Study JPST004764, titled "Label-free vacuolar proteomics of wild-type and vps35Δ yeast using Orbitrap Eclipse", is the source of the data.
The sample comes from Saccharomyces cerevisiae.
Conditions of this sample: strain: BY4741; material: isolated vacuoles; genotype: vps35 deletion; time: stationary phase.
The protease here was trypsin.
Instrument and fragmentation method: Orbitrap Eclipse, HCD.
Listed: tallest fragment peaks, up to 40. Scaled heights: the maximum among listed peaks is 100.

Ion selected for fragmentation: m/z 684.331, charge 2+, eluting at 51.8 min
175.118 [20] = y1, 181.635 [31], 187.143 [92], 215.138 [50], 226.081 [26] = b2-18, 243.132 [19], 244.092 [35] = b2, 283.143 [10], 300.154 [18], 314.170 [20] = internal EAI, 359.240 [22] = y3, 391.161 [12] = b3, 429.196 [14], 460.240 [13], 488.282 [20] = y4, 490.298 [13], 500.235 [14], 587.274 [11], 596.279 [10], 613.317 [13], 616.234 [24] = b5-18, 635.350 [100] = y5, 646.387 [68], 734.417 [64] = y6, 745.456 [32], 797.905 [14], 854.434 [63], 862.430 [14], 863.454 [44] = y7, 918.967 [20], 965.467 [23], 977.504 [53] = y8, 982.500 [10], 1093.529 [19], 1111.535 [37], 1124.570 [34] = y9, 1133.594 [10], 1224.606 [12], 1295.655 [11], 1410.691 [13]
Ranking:
* ENFNEVFEAIR (very high, 99%)
Mods: none | Molecular formula: C61H90N16O20 | Explained intensity: 42% | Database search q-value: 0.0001 | From protein: Chromatin structure-remodeling complex protein RSC3 (RSC3, Q06639) | Taxon: Saccharomyces cerevisiae